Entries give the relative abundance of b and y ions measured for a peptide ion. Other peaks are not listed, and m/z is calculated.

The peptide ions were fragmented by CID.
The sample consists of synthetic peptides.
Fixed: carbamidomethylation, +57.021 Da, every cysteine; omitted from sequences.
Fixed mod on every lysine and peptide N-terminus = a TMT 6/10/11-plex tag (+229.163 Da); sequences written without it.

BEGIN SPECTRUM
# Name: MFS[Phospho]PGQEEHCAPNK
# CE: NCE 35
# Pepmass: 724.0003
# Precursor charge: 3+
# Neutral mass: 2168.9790
idx,mass,intensity,label
1,361.21,2,b1
2,376.28,13,y1
3,409.72,1,y5 2+
4,478.25,12,y6 2+
5,490.32,3,y2
6,508.28,2,b2
7,542.77,5,y7 2+
8,587.37,62,y3
9,607.30,3,y8 2+
10,658.41,32,y4
11,671.32,8,y9 2+
12,675.28,21,b3
13,676.78,20,b9 2+
14,699.84,8,y10 2+
15,748.36,100,y11 2+
16,756.80,20,b10 2+
17,772.33,3,b4
18,792.31,24,b11 2+
19,818.44,23,y5
20,829.35,3,b5
21,831.86,2,y12 2+
22,840.84,3,b12 2+
23,897.86,4,b13 2+
24,905.40,2,y13 2+
25,955.50,5,y6
26,957.41,7,b6
27,1086.45,4,b7
28,1215.50,5,b8
END SPECTRUM

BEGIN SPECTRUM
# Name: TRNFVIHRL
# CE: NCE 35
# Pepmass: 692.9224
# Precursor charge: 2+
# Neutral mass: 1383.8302
idx,mass,intensity,label
1,288.20,1,y2
2,331.22,1,b1
3,425.26,2,y3
4,480.80,2,b6 2+
5,487.32,4,b2
6,527.82,2,y8 2+
7,538.35,2,y4
8,549.32,16,b7 2+
9,601.36,3,b3
10,627.38,100,b8 2+
11,637.41,36,y5
12,748.43,1,b4
13,784.48,4,y6
14,847.50,4,b5
15,898.53,7,y7
16,960.58,9,b6
17,1054.63,1,y8
18,1097.64,8,b7
END SPECTRUM

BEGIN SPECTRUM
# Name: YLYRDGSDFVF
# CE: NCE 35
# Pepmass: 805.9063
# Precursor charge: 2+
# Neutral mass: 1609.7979
idx,mass,intensity,label
1,393.23,3,b1
2,470.76,15,b5 2+
3,506.32,4,b2
4,542.78,1,b7 2+
5,600.30,100,b8 2+
6,669.38,4,b3
7,671.30,2,y6
8,673.83,38,b9 2+
9,723.37,44,b10 2+
10,786.33,2,y7
11,940.51,4,b5
12,942.43,2,y8
13,1105.49,3,y9
14,1199.59,2,b8
15,1218.58,4,y10
16,1346.66,2,b9
END SPECTRUM